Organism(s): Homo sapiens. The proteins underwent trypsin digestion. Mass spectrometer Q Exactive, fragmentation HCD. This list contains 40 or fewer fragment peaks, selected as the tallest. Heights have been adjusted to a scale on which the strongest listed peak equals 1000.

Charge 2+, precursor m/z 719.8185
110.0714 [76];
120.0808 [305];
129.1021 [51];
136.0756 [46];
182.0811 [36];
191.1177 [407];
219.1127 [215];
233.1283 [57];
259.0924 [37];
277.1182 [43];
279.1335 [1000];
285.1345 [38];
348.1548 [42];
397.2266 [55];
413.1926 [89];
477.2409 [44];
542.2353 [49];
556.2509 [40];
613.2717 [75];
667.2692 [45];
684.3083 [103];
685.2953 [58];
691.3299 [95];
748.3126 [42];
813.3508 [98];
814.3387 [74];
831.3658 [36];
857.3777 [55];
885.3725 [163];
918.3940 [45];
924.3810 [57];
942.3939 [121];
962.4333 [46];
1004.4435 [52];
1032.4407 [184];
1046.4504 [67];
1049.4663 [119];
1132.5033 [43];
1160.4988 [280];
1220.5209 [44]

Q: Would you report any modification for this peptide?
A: No modifications to list.

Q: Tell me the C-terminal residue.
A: Y = tyrosine.

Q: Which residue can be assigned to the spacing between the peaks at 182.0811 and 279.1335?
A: Here the gap is 97.0524, a match for proline (P) with its residue mass of 97.0528.

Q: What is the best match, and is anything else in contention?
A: AFEEAAEHFQPY - firm

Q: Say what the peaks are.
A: y1 +Y at 182.0811 | y2 +P at 279.1335 | y8 at 962.4333 | y10 +EE at 1220.5209 | b2 +AF at 219.1127 | b3 +E at 348.1548 | b7 at 748.3126 | b8 +H at 885.3725 | b9 +F at 1032.4407 | b10 +Q at 1160.4988 | a2 at 191.1177 | a8 at 857.3777 | a9 at 1004.4435 | a10 at 1132.5033 | internal EE at 259.0924 | internal FE at 277.1182 | internal HF at 285.1345 | internal HFQ at 413.1926 | internal EHFQ at 542.2353 | imm(H) at 110.0714 | imm(F) at 120.0808 | imm(Y) at 136.0756

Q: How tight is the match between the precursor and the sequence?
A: Calc. m/z 719.8173, error +1.6 ppm.

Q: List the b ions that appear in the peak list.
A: b2, b3, b7, b8, b9 and b10.